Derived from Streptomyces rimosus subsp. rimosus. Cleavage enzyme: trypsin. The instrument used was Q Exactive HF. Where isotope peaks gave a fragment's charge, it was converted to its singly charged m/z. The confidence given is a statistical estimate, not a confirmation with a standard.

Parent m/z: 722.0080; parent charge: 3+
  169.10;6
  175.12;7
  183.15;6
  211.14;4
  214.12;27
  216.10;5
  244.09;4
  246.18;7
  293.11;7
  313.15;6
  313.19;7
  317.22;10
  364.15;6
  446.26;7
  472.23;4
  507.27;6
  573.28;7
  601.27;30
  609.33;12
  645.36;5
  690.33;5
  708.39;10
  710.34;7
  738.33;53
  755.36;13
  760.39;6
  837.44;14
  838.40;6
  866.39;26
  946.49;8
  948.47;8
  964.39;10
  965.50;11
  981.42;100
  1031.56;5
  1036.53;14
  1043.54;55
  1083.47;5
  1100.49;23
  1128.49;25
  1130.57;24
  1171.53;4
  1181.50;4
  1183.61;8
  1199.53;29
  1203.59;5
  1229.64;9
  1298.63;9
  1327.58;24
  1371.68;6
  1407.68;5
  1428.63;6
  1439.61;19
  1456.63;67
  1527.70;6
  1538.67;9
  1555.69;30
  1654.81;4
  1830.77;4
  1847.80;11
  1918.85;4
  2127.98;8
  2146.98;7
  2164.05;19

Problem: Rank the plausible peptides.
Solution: REWEHQDFAQEVYEAVK
Estimated probability: 99%

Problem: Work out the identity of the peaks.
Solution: 216.10 (int QD-CO), 244.09 (int QD), 246.18 (y2), 293.11 (int YE), 317.22 (y3), 364.15 (int YEA), 446.26 (y4), 472.23 (b3), 573.28 (a4), 601.27 (b4), 609.33 (y5), 708.39 (y6), 710.34 (a5), 738.33 (b5), 837.44 (y7), 838.40 (a6), 866.39 (b6), 948.47 (y8-NH3), 964.39 (b7-NH3), 965.50 (y8), 981.42 (b7), 1036.53 (y9), 1100.49 (a8), 1128.49 (b8), 1171.53 (a9), 1183.61 (y10), 1199.53 (b9), 1298.63 (y11), 1327.58 (b10), 1428.63 (a11), 1439.61 (b11-NH3), 1456.63 (b11), 1527.70 (a12), 1538.67 (b12-NH3), 1555.69 (b12), 1830.77 (b14-NH3), 1847.80 (b14), 1918.85 (b15)

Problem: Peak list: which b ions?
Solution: b3, b4, b5, b6, b7, b8, b9, b10, b11, b12, b14 and b15.

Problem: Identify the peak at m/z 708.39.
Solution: m/z 708.39 is y6: the last 6 residues (VYEAVK), charge 1+.